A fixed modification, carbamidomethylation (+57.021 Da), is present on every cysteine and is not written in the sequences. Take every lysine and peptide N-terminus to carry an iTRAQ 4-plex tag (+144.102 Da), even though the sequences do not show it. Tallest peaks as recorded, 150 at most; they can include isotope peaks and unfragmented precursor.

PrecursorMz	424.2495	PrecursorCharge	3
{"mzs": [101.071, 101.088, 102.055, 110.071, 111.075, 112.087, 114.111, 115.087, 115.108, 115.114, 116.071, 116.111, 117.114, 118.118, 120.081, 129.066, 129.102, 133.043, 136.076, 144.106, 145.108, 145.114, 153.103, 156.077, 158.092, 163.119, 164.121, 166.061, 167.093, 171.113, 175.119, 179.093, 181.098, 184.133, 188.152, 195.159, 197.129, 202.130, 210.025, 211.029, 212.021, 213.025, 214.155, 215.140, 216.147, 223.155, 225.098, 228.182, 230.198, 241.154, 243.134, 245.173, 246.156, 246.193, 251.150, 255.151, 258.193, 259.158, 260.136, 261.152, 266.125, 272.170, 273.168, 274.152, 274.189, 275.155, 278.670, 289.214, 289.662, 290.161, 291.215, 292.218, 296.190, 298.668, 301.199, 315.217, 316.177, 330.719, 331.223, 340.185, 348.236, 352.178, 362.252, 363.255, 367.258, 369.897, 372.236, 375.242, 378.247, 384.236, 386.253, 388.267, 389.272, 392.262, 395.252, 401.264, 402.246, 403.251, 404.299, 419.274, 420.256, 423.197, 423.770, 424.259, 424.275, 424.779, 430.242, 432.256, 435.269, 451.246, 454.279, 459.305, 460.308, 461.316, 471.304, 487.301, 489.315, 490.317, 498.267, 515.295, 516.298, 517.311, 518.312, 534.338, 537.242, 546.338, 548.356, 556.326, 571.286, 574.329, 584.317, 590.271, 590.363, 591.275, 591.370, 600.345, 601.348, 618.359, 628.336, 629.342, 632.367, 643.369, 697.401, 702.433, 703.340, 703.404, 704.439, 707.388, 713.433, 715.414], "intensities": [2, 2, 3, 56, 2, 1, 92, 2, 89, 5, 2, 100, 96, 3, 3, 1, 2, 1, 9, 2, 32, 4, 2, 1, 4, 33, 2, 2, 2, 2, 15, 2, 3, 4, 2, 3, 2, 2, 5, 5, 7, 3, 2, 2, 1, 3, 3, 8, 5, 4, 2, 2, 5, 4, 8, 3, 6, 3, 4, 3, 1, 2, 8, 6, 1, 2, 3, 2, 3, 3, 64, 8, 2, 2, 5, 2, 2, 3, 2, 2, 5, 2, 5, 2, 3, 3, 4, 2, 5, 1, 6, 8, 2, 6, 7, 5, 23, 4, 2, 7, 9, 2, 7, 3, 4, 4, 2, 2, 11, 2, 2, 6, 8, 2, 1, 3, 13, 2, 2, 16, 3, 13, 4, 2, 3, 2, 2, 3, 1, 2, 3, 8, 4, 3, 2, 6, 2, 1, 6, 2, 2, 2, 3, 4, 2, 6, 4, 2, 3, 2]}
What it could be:
- QLEISHQK (confidence 99%)
Precursor error: -1.4 ppm | Taxon: Mus musculus | Residues whose order the peaks leave open: none
Peak annotations: 291.22 (y1) | 419.27 (y2) | 278.67 (y3²⁺) | 643.37 (y4) | 273.17 (b1) | 386.25 (b2) | 515.30 (b3) | 715.41 (b5) | 274.19 (y1-NH3) | 401.26 (y2-H2O) | 402.25 (y2-NH3) | 498.27 (b3-NH3) | 697.40 (b5-H2O) | 245.17 (a1) | 487.30 (a3) | 101.07 (imm Q) | 102.06 (imm E) | 110.07 (imm H) | 145.11 (whole tag) | 114.11 (tag reporter) | 115.11 (tag reporter) | 115.11 (tag reporter) | 116.11 (tag reporter) | 117.11 (tag reporter) | 111.08 (imm H iso1) | 118.12 (tag reporter iso1) | 292.22 (y1 iso1) | 403.25 (y2-NH3 iso1) | 516.30 (b3 iso1)

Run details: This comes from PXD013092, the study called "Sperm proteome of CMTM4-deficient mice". The sample analysed here came from Mus musculus. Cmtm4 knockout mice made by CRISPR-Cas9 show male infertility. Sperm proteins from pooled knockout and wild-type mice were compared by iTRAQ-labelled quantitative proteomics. Recorded for this sample: material: sperm; itraq mix: Cmtm4 knockout and wild type. Digestion protease: trypsin. Which instrument? Q Exactive.